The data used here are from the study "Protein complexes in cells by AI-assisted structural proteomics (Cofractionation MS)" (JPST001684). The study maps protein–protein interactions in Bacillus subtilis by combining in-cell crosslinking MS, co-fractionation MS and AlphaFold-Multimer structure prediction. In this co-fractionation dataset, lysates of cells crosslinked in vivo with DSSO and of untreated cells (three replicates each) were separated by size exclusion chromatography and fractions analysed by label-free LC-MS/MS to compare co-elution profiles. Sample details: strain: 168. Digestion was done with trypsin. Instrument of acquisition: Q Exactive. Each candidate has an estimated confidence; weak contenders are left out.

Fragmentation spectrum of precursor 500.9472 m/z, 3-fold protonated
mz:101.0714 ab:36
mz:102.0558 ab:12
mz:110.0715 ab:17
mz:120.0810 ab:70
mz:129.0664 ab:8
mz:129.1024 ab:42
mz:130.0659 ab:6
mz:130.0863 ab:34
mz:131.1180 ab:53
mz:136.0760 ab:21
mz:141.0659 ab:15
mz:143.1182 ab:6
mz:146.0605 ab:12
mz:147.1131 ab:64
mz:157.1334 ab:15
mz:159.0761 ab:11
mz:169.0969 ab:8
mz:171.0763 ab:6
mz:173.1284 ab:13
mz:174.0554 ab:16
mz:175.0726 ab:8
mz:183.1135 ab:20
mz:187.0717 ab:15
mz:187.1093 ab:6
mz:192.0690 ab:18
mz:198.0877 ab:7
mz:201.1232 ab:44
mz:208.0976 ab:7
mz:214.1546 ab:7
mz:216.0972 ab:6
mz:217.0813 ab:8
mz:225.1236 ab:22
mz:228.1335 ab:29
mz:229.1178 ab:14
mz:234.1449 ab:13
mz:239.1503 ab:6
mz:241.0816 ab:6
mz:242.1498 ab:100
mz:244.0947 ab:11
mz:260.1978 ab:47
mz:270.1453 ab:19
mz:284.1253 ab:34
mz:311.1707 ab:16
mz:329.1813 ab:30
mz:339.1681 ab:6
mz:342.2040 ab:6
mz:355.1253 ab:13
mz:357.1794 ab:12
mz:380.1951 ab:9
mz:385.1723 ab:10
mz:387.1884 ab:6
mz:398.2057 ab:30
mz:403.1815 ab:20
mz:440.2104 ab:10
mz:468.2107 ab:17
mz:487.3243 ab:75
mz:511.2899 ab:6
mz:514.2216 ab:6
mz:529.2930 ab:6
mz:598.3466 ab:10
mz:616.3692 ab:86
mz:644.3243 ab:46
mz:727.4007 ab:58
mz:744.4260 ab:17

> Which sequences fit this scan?
LQSSIDLQEGGLLK (99%)

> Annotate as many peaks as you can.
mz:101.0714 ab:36 Q immonium
mz:102.0558 ab:12 E immonium
mz:110.0715 ab:17 ?
mz:120.0810 ab:70 ?
mz:129.0664 ab:8 ?
mz:129.1024 ab:42 y1-H2O
mz:130.0659 ab:6 ?
mz:130.0863 ab:34 y1-NH3
mz:131.1180 ab:53 ?
mz:136.0760 ab:21 ?
mz:141.0659 ab:15 ?
mz:143.1182 ab:6 ?
mz:146.0605 ab:12 ?
mz:147.1131 ab:64 y1
mz:157.1334 ab:15 ?
mz:159.0761 ab:11 int EG-CO
mz:169.0969 ab:8 ?
mz:171.0763 ab:6 ?
mz:173.1284 ab:13 int SI-CO
mz:174.0554 ab:16 ?
mz:175.0726 ab:8 int SS
mz:183.1135 ab:20 int SI-H2O
mz:187.0717 ab:15 int EG
mz:187.1093 ab:6 ?
mz:192.0690 ab:18 ?
mz:198.0877 ab:7 int QS-H2O
mz:201.1232 ab:44 int SI
mz:208.0976 ab:7 ?
mz:214.1546 ab:7 a2
mz:216.0972 ab:6 int QS
mz:217.0813 ab:8 ?
mz:225.1236 ab:22 b2-NH3
mz:228.1335 ab:29 int GGL
mz:229.1178 ab:14 int ID
mz:234.1449 ab:13 ?
mz:239.1503 ab:6 ?
mz:241.0816 ab:6 ?
mz:242.1498 ab:100 b2
mz:244.0947 ab:11 int EGG
mz:260.1978 ab:47 y2
mz:270.1453 ab:19 ?
mz:284.1253 ab:34 ?
mz:311.1707 ab:16 b3-H2O
mz:329.1813 ab:30 b3
mz:339.1681 ab:6 ?
mz:342.2040 ab:6 int IDL
mz:355.1253 ab:13 ?
mz:357.1794 ab:12 int DLQ
mz:380.1951 ab:9 ?
mz:385.1723 ab:10 ?
mz:387.1884 ab:6 ?
mz:398.2057 ab:30 b4-H2O
mz:403.1815 ab:20 int SSID
mz:440.2104 ab:10 ?
mz:468.2107 ab:17 ?
mz:487.3243 ab:75 y5
mz:511.2899 ab:6 b5-H2O
mz:514.2216 ab:6 ?
mz:529.2930 ab:6 b5
mz:598.3466 ab:10 ?
mz:616.3692 ab:86 y6
mz:644.3243 ab:46 b6
mz:727.4007 ab:58 y7-NH3
mz:744.4260 ab:17 y7

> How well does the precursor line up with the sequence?
The theoretical m/z is 500.9471, which gives an error of +0.2 ppm.

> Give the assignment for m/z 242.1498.
At m/z 242.1498: b2, corresponding to the first 2 residues (LQ), charge 1+.

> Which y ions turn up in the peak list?
y1, y2, y5, y6 and y7.